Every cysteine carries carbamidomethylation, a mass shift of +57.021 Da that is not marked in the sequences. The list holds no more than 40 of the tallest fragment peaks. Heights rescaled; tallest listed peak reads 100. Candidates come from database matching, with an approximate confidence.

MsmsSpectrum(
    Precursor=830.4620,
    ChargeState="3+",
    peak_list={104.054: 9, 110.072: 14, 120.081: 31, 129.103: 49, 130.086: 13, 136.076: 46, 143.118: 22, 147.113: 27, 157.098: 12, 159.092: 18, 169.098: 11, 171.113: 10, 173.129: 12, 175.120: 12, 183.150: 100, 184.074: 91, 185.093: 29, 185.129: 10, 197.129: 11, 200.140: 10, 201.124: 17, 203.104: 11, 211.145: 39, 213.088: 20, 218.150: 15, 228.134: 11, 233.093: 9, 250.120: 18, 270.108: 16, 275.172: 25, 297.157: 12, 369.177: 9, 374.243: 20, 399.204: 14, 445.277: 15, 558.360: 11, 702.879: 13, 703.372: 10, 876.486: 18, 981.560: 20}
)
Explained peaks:
immonium M: 104.054
immonium H: 110.072
y1-H2O: 129.103
y1-NH3: 130.086
y1: 147.113
y2-H2O: 200.140
y2-NH3: 201.124
a2: 203.104
b2-H2O: 213.088
y2: 218.150
int AVG: 228.134
y3: 275.172
y4: 374.243
int PIMG: 399.204
y5: 445.277
y6: 558.360
y17 2+: 876.486
y19 2+: 981.560
Peptide: ETSPIPIMGICLGHQLLALAVGAK
Probability correct: 90%
PTMs: only the fixed ones
Calculated mass: 2488.3546 Da
Precursor mass error: +3.9 ppm
Matched intensity: 37%
Cleavages seen: 8 of 23
Protein: Carbamoyl phosphate synthase arginine-specific small chain (arg-2, P22572)
Cleavage: one end was not made by the enzyme

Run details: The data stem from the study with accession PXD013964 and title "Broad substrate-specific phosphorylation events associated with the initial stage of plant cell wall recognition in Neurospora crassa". Taxonomy: Neurospora crassa. The sample: strain: FGSC 2489; genotype: wild type; medium: Vogel's salts, pre-grown on 2% sucrose; treatment: D-xylose; dose: 2 mM; time: 2 minute. Proteins were proteolysed with trypsin. MS instrument: Q Exactive.